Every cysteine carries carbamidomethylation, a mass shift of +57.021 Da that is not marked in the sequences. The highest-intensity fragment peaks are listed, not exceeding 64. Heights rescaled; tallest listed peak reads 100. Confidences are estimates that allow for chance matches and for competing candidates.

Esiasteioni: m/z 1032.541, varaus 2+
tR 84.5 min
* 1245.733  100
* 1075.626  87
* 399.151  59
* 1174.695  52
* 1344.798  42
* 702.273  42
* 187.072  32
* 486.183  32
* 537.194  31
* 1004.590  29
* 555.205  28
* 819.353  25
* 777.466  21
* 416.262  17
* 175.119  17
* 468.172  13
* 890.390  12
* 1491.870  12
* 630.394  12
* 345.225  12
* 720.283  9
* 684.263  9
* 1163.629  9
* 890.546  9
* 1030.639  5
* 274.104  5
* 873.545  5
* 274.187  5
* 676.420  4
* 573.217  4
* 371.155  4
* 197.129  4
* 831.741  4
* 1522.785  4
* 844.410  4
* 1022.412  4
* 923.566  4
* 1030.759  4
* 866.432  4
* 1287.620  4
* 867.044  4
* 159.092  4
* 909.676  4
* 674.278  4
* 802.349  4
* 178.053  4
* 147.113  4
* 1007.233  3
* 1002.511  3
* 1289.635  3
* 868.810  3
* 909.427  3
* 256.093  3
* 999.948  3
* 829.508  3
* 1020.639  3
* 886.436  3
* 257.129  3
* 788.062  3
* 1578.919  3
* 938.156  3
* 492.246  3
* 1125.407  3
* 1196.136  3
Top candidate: [Gln->pyro-Glu]-QTGESSFVAVANIFTLAAVR
Conf.: firm, 99%
Could also be: -
PTMs: cyclisation to pyroglutamate on the N-terminus
Share of listed intensity explained: 80%
Bonds covered: 15 of 19
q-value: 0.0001
Protein: Slr0106 protein (slr0106, Q55877)
Protein positions: 51-70
Species: Synechocystis sp.
Order not fixed by the main ion series: Q1-E4, T15-L16
Ions assigned: 175.119 is y1, 187.072 is int GE, 256.093 is int GES-H2O, 274.104 is int GES, 274.187 is y2, 345.225 is y3, 371.155 is a4, 399.151 is b4, 416.262 is y4, 468.172 is b5-H2O, 486.183 is b5, 555.205 is b6-H2O, 573.217 is b6, 630.394 is y6, 702.273 is b7-H2O, 720.283 is b7, 777.466 is y7, 819.353 is b8, 890.390 is b9, 890.546 is y8, 1004.590 is y9, 1075.626 is y10, 1174.695 is y11, 1245.733 is y12, 1287.620 is b13, 1344.798 is y13, 1491.870 is y14

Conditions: The sample was obtained from Synechocystis sp. PCC 6803 substr. GT-I. Sample conditions: strain: PCC 6803 substrain GT-I; material: cells; medium: BG-11; setting: turbidostat photobioreactor, artificial day-night light regime, 7% CO2. Digested with trypsin. Spectra from Q Exactive HF, fragmentation method HCD.